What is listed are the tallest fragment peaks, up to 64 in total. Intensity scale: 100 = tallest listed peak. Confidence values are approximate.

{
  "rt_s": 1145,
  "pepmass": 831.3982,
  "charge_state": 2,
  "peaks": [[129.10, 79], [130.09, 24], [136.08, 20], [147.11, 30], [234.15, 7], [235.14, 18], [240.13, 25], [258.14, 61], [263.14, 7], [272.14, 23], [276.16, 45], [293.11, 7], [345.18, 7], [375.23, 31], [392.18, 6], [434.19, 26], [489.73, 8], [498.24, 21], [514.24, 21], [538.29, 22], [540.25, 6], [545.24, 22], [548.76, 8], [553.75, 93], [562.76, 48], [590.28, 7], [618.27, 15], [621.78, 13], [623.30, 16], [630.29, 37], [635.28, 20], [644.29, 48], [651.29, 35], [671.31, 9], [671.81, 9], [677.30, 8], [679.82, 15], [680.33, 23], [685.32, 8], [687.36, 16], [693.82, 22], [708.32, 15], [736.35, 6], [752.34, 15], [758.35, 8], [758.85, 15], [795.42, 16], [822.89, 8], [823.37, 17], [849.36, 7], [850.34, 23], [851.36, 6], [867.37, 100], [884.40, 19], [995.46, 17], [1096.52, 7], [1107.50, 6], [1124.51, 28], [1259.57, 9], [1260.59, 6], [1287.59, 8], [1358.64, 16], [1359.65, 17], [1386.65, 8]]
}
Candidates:
  RDNQHTDKEYVEK, firm, 99%
PTMs: none | Chemical formula: C69H108N22O26 | Monoisotopic mass: 1660.7805 Da | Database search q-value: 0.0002 | Protein's organism: Treponema denticola | Stretches of unproven order: R1-D2, N3-Q4
Interpreted peaks:
147.11 y1
276.16 y2
375.23 y3
538.29 y4
795.42 y6
272.14 b2
514.24 b4
651.29 b5
752.34 b6
867.37 b7
434.19 b7^2+
995.46 b8
498.24 b8^2+
1124.51 b9
562.76 b9^2+
1287.59 b10
644.29 b10^2+
1386.65 b11
693.82 b11^2+
758.35 b12^2+
129.10 y1-18
130.09 y1-17
258.14 y2-18
630.29 y10-17^2+
849.36 b7-18
850.34 b7-17
489.73 b8-17^2+
1107.50 b9-17
553.75 b9-18^2+
635.28 b10-18^2+
685.32 b11-17^2+
623.30 a5
1096.52 a9
1358.64 a11
822.89 precursor-17^2+
235.14 YV-28 internal
263.14 YV internal
293.11 EY internal
345.18 TDK internal
392.18 EYV internal
136.08 Imm-Y
1359.65 a11 isotope

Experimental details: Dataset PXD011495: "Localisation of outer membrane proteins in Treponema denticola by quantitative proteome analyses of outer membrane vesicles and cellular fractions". The sample was obtained from Treponema denticola ATCC 35405. Experimental condition: strain: ATCC 35405. Peptides were generated by digestion with trypsin. Mass spectrometer used: Q Exactive.